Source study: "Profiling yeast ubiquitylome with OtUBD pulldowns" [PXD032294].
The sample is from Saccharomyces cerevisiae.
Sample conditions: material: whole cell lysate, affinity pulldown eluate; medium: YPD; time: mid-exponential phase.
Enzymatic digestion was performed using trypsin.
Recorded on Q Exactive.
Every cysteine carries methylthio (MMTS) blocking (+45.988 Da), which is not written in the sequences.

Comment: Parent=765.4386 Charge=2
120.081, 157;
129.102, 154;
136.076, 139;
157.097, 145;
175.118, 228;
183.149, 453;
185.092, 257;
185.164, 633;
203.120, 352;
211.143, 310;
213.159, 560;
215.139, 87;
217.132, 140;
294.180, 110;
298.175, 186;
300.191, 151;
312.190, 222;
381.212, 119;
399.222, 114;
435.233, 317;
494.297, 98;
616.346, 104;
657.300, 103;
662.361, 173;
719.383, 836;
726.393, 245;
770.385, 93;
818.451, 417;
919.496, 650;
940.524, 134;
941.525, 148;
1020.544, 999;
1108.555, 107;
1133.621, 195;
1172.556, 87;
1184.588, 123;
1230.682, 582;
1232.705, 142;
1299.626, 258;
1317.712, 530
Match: IVSPLTTVGNLPYR - very high
Calculated mass: 1528.8613 Da; Intensity explained: 78%; Bond coverage: 10 of 13; Protein match: tRNA-dihydrouridine(47) synthase [NAD(P)(+)] (DUS3, Q06053); Precursor neutral mass: 1528.863 Da; Order taken from the database: I1-V2, N10-L11, P12-Y13
Assigned peaks:
129.102  int(VG-28)
136.076  Y immonium
157.097  int(VG)
175.118  y1
183.149  int(PL-28)
185.092  int(SP)
185.164  a2
211.143  int(PL)
213.159  b2
215.139  int(LT)
294.180  int(PLT-18)
298.175  int(SPL)
300.191  b3
312.190  int(PLT)
399.222  int(SPLT)
435.233  y3
662.361  y5
719.383  y6
818.451  y7
919.496  y8
1020.544  y9
1133.621  y10
1230.682  y11
1317.712  y12